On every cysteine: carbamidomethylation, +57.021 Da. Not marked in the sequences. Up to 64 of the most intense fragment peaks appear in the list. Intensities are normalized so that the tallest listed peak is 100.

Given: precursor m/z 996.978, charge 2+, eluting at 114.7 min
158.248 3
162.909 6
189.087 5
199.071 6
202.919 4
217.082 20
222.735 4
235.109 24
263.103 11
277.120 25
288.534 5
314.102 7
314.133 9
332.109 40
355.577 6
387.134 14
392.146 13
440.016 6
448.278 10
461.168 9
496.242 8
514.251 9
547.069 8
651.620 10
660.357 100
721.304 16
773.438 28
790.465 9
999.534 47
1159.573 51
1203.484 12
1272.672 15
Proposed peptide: SEDFELICPELPDTTVK (confident, 99%)
Cleavages seen: 8 of 16
Assignments:
y4: 448.278
y6: 660.357
y7: 773.438
y9: 999.534
y10: 1159.573
b2: 217.082
b3: 332.109
b6: 721.304
b2-H2O: 199.071
b3-H2O: 314.102
b4-H2O: 461.168
a2: 189.087
internal DF-CO: 235.109
internal DF: 263.103
internal FE: 277.120
internal PDT: 314.133
internal CPE: 387.134
internal EDF: 392.146
internal PDTTV: 514.251

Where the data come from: Experimental condition: organism: Carassius carassius. The digestion used trypsin. Instrument = Q Exactive.